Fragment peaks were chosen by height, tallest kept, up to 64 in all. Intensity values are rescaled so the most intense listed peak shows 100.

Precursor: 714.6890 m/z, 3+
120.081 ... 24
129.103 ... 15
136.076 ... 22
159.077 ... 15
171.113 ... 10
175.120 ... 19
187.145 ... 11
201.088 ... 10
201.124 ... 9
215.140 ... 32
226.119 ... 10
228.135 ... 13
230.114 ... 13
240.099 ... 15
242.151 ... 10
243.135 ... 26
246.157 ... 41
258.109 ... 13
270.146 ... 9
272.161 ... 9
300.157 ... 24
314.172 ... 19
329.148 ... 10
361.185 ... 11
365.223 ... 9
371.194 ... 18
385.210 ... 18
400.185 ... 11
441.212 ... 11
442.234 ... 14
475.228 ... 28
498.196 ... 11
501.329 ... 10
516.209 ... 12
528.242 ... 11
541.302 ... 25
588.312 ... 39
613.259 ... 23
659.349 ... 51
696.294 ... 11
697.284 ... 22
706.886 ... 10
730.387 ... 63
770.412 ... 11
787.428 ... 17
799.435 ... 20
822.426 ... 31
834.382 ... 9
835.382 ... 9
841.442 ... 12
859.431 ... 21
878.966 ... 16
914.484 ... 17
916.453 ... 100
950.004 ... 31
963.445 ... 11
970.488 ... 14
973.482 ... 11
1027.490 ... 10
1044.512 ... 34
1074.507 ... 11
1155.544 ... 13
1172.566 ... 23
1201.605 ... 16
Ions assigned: 175.120 y1 +R; 246.157 y2 +A; 361.185 y3 +D; 475.228 y4 +N; 588.312 y5 +L; 659.349 y6 +A; 730.387 y7 +A; 859.431 y8 +E; 916.453 y9 +G; 1044.512 y10 +Q; 1172.566 y11 +Q; 171.113 b1 +[Carbamidomethyl]-L; 300.157 b2 +E; 371.194 b3 +A; 442.234 b4 +A; 541.302 b5 +V; 770.412 b7 +TQ; 841.442 b8 +A; 970.488 b9 +E; 1027.490 y10-17; 1155.544 y11-17; 272.161 a2; 201.088 internal-EA; 201.124 internal-VT; 228.135 internal-LN; 230.114 internal-TQ; 240.099 internal-EQ-18; 242.151 internal-AAV; 258.109 internal-EQ; 329.148 internal-QAE; 385.210 internal-EAAL
Candidates:
#1 [Carbamidomethyl]-LEAAVTQAEQQGEAALNDAR (prob. 0.80)
#2 LE[Carbamidomethyl]AAVTQAEQQGEAALNDAR (prob. 0.05)
Localization is not certain.

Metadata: Proteins were proteolysed with trypsin. The fragmentation method was HCD, and the measurements were made on Orbitrap Fusion Lumos.